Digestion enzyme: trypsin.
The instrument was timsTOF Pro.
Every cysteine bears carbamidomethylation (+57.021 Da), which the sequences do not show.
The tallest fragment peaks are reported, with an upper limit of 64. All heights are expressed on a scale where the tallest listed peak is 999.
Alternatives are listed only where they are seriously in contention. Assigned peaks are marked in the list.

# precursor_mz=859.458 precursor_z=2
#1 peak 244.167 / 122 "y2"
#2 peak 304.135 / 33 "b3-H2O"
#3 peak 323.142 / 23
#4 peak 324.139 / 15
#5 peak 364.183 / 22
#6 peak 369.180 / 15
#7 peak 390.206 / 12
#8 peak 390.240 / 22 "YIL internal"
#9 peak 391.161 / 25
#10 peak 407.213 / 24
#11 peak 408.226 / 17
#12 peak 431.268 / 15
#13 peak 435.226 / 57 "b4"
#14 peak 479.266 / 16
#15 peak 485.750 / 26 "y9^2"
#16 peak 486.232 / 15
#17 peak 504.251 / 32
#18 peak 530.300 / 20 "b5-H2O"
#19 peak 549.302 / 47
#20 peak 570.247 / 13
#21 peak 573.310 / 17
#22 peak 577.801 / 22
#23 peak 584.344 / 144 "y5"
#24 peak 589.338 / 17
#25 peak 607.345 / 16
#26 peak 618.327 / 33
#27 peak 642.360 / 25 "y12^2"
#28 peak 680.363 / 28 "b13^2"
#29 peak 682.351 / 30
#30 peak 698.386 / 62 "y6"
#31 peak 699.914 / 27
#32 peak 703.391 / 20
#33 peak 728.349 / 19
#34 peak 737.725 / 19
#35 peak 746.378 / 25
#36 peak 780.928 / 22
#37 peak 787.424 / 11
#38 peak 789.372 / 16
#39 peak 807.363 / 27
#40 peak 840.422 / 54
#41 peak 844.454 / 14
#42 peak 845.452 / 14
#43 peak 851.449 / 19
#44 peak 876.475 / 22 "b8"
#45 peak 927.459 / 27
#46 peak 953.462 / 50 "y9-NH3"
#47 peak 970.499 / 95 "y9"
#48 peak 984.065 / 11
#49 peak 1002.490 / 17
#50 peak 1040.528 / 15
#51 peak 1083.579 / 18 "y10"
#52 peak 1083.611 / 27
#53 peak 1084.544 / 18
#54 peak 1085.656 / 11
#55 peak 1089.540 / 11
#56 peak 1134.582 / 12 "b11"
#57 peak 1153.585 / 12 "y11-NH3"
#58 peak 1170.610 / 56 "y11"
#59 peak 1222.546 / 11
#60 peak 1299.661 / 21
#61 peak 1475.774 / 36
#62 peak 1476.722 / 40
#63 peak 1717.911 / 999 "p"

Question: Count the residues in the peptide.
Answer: 16 residues long.

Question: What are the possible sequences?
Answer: ASYILSLQGSNPKDPK - 99%

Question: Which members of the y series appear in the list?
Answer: y2, y5, y6, y9, y10, y11 and y12.

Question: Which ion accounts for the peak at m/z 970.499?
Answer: m/z 970.499 is labelled y9, which refers to the last 9 residues (QGSNPKDPK), charge 1+.

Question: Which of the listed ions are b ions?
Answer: b4, b8, b11 and b13.